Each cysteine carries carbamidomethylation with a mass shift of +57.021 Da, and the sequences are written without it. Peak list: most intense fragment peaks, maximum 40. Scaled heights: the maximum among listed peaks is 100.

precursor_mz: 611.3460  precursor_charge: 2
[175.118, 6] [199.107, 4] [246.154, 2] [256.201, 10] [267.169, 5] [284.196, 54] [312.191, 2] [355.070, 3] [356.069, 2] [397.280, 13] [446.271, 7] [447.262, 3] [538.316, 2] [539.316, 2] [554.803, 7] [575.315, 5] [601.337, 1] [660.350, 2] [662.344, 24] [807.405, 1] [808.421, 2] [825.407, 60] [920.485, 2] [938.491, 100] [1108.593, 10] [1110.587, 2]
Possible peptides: {"[+42.0106]-IKLYSESLAR": 0.65, "IK[+42.0106]LYSESLAR": 0.35}
Positional isomers that this scan does not fully resolve.
Fragment assignments, taking the likeliest candidate:
y1	175.12
y2	246.15
y4	446.27
y5	575.32
y6	662.34
y7	825.41
y8	938.49
b2	284.20
b3	397.28
y8-H2O	920.49
b2-NH3	267.17
a2	256.20

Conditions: Sample: Homo sapiens. Recorded for this sample: run type: fraction series; strain: Jurkat; material: cell lysate; extract: ubiquitinated peptides (COFRADIC enrichment); method: Q Exactive. Protein digestion was performed with trypsin. Tandem mass spectra were obtained by HCD.